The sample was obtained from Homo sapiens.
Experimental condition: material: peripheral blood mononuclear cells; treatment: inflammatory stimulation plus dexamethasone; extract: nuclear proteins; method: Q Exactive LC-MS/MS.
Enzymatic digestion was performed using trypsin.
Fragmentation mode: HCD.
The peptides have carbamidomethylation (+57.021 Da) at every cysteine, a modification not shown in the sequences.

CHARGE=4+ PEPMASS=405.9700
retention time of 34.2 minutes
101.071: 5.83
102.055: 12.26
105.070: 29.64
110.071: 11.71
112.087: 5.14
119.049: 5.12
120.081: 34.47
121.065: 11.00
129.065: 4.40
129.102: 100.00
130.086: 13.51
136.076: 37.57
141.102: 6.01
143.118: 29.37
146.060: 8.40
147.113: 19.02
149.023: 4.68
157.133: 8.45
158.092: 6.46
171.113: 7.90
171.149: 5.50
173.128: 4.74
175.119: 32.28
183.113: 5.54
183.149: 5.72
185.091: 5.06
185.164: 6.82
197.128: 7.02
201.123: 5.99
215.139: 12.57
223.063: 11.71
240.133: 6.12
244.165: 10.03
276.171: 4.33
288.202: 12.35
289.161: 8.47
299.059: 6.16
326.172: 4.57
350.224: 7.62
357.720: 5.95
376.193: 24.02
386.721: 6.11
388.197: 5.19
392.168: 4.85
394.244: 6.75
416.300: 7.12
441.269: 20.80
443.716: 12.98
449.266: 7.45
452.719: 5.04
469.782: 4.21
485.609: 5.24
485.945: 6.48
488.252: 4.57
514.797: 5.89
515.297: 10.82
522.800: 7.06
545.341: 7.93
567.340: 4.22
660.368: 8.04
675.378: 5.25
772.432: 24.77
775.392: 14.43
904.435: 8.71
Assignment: KFTQVLEDDEKIR
Probability correct: 0.99
Close rivals: nothing close
Modifications: none | Formula: C71H117N19O24 | Precursor mass error: -0.6 ppm | Share of listed intensity explained: 25% | Bond coverage: 8 of 12 | Taxon: Homo sapiens | Observed mass: 1619.851 Da
Peak annotations:
101.071: 5.83 = immonium Q
102.055: 12.26 = immonium E
105.070: 29.64 = unassigned
110.071: 11.71 = unassigned
112.087: 5.14 = immonium R-NH3
119.049: 5.12 = unassigned
120.081: 34.47 = immonium F
121.065: 11.00 = unassigned
129.065: 4.40 = unassigned
129.102: 100.00 = unassigned
130.086: 13.51 = unassigned
136.076: 37.57 = unassigned
141.102: 6.01 = unassigned
143.118: 29.37 = unassigned
146.060: 8.40 = unassigned
147.113: 19.02 = unassigned
149.023: 4.68 = unassigned
157.133: 8.45 = unassigned
158.092: 6.46 = y_1-NH3+
171.113: 7.90 = unassigned
171.149: 5.50 = unassigned
173.128: 4.74 = unassigned
175.119: 32.28 = y_1+
183.113: 5.54 = unassigned
183.149: 5.72 = unassigned
185.091: 5.06 = unassigned
185.164: 6.82 = unassigned
197.128: 7.02 = unassigned
201.123: 5.99 = unassigned
215.139: 12.57 = unassigned
223.063: 11.71 = unassigned
240.133: 6.12 = unassigned
244.165: 10.03 = unassigned
276.171: 4.33 = b_2+
288.202: 12.35 = y_2+
289.161: 8.47 = unassigned
299.059: 6.16 = unassigned
326.172: 4.57 = unassigned
350.224: 7.62 = unassigned
357.720: 5.95 = unassigned
376.193: 24.02 = unassigned
386.721: 6.11 = unassigned
388.197: 5.19 = y_6++
392.168: 4.85 = unassigned
394.244: 6.75 = unassigned
416.300: 7.12 = y_3+
441.269: 20.80 = unassigned
443.716: 12.98 = y_7-H2O++
449.266: 7.45 = unassigned
452.719: 5.04 = y_7++
469.782: 4.21 = unassigned
485.609: 5.24 = unassigned
485.945: 6.48 = unassigned
488.252: 4.57 = b_4-NH3+
514.797: 5.89 = unassigned
515.297: 10.82 = unassigned
522.800: 7.06 = unassigned
545.341: 7.93 = y_4+
567.340: 4.22 = unassigned
660.368: 8.04 = y_5+
675.378: 5.25 = unassigned
772.432: 24.77 = unassigned
775.392: 14.43 = y_6+
904.435: 8.71 = y_7+